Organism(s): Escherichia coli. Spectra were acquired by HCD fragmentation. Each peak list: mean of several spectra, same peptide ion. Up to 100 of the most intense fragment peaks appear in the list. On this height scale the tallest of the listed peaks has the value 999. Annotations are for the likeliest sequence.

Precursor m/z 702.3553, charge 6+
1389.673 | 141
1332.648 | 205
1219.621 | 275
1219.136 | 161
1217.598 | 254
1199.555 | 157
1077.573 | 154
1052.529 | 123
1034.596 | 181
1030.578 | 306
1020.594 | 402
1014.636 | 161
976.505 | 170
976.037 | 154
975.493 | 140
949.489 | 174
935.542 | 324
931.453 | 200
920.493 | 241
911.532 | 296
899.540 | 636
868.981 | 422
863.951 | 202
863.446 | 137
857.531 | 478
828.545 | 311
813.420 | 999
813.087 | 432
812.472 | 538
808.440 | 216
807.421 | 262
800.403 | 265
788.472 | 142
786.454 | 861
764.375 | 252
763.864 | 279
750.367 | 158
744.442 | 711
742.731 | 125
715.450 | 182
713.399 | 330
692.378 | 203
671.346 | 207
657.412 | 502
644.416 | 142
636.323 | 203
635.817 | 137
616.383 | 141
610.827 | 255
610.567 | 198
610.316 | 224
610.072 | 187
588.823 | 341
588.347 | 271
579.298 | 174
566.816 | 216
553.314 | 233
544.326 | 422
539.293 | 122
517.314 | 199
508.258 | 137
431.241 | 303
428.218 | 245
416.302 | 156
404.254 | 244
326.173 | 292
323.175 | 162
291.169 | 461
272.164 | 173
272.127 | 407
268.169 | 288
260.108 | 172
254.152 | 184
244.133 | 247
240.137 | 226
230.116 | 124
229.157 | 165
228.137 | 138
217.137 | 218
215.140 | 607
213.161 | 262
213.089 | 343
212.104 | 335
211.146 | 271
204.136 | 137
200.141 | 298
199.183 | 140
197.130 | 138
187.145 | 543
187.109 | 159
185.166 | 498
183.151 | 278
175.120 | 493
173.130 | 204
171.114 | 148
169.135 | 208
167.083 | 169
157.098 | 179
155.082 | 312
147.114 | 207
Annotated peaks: {"y1 +K": 147.114, "y2 +G": 204.136, "y3 +S": 291.169, "y4 +I": 404.254, "y7 +TAH": 713.399, "y8 +V": 812.472, "y9 +V": 911.532, "y11++ +GH": 553.314, "y12++ +N[Deamidated]": 610.827, "y20+++": 742.731, "y22++ +PN": 1219.136, "y22+++": 813.087, "b2 +AK": 200.141, "b6": 671.346, "y2-NH3": 187.109, "y10-H2O": 1030.578, "b11-H2O": 1199.555, "y22+++ 13C": 813.420, "y22++ 13C": 1219.621}
What it could be:
- AKEDNIEMQGTVLETLPNTMFRVELEN[Deamidated]GHVVTAHISGK	likely
- AKEDNIEMQGTVLETLPN[Deamidated]TMFRVELENGHVVTAHISGK	long shot
The peaks do not settle the modification site.
Taxon: Escherichia coli